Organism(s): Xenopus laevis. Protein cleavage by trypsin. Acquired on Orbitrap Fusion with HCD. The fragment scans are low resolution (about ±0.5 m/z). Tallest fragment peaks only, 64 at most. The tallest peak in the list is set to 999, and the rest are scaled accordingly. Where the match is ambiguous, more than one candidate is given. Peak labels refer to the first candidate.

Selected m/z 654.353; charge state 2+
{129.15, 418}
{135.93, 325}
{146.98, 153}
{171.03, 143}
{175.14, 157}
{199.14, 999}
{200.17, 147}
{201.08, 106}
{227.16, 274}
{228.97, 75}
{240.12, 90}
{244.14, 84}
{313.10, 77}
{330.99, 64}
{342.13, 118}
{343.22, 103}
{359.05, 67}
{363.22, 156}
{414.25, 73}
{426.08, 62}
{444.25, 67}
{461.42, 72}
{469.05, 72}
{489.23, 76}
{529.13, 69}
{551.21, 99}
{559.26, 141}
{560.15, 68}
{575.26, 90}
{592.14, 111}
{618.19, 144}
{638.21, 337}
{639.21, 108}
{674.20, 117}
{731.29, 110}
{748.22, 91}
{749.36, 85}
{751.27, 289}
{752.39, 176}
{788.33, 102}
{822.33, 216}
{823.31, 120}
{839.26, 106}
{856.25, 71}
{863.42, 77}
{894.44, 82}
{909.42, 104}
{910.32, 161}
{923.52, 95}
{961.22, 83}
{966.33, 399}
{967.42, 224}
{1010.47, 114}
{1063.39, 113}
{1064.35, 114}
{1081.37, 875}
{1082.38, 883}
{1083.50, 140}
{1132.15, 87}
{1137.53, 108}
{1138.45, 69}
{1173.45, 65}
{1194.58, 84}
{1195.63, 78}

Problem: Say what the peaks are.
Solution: 175.14 y1, 199.14 a2, 227.16 b2, 342.13 b3, 469.05 b5-NH3, 529.13 a6, 551.21 y4, 638.21 y5, 639.21 y5 13C, 751.27 y6, 752.39 y6 13C, 822.33 y7, 823.31 y7 13C, 909.42 y8, 966.33 y9, 967.42 y9 13C, 1063.39 y10-H2O, 1064.35 y10-NH3, 1081.37 y10, 1194.58 y11, 1195.63 y11 13C

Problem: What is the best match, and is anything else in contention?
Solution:
- LLDGSALSQTFR (high, 99%)

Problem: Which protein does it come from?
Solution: UBX domain-containing protein 1-A (ubxn1-a, Q6IP50), residues 225 to 236 (not unique: other genes encoding it, 2).

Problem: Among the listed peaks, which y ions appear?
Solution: y1, y4, y5, y6, y7, y8, y9, y10 and y11.

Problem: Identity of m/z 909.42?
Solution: Peak at m/z 909.42, assigned y8: the last 8 residues (SALSQTFR), charge 1+.